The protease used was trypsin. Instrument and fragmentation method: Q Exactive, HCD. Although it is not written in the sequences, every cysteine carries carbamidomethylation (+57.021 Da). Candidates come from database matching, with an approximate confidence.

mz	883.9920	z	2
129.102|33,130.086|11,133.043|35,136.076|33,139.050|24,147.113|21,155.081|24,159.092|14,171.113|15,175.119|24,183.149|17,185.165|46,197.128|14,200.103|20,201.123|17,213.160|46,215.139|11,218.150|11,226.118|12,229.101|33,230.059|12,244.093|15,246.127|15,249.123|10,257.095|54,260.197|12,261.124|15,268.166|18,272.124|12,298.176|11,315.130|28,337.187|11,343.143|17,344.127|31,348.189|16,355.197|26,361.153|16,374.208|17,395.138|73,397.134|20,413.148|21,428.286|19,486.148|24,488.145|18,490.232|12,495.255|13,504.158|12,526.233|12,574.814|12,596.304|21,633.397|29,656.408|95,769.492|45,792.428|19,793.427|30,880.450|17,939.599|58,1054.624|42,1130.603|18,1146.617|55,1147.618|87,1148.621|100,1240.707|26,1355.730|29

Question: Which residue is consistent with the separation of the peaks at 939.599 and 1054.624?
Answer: For a gap of 115.025, the match is aspartate (D), with residue mass 115.027.

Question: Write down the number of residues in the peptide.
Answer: 16 residues long.

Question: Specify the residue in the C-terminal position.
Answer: Arginine (R).

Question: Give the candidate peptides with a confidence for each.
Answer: {"IVAQDWDGIIPSLLAR": "99%"}

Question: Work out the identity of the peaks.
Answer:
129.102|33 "n/a",130.086|11 "n/a",133.043|35 "n/a",136.076|33 "n/a",139.050|24 "n/a",147.113|21 "n/a",155.081|24 "n/a",159.092|14 "imm W",171.113|15 "n/a",175.119|24 "y1",183.149|17 "n/a",185.165|46 "a2",197.128|14 "n/a",200.103|20 "n/a",201.123|17 "n/a",213.160|46 "b2",215.139|11 "n/a",218.150|11 "n/a",226.118|12 "n/a",229.101|33 "n/a",230.059|12 "n/a",244.093|15 "n/a",246.127|15 "n/a",249.123|10 "n/a",257.095|54 "n/a",260.197|12 "n/a",261.124|15 "n/a",268.166|18 "n/a",272.124|12 "n/a",298.176|11 "internal IPS",315.130|28 "internal AQD",337.187|11 "n/a",343.143|17 "n/a",344.127|31 "n/a",348.189|16 "n/a",355.197|26 "n/a",361.153|16 "n/a",374.208|17 "n/a",395.138|73 "n/a",397.134|20 "n/a",413.148|21 "n/a",428.286|19 "n/a",486.148|24 "n/a",488.145|18 "n/a",490.232|12 "n/a",495.255|13 "n/a",504.158|12 "n/a",526.233|12 "n/a",574.814|12 "n/a",596.304|21 "n/a",633.397|29 "n/a",656.408|95 "y6",769.492|45 "y7",792.428|19 "n/a",793.427|30 "n/a",880.450|17 "n/a",939.599|58 "y9",1054.624|42 "y10",1130.603|18 "n/a",1146.617|55 "n/a",1147.618|87 "n/a",1148.621|100 "n/a",1240.707|26 "y11",1355.730|29 "y12"

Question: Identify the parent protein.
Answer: Arginine/ornithine periplasmic binding protein-dependent transporter (aotJ, B6EH61), residues 68 to 83.

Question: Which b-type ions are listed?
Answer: b2.

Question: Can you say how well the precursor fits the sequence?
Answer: The deviation from the calculated m/z of 883.9936 is -1.8 ppm.

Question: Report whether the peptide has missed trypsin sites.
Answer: Missed cleavages: none.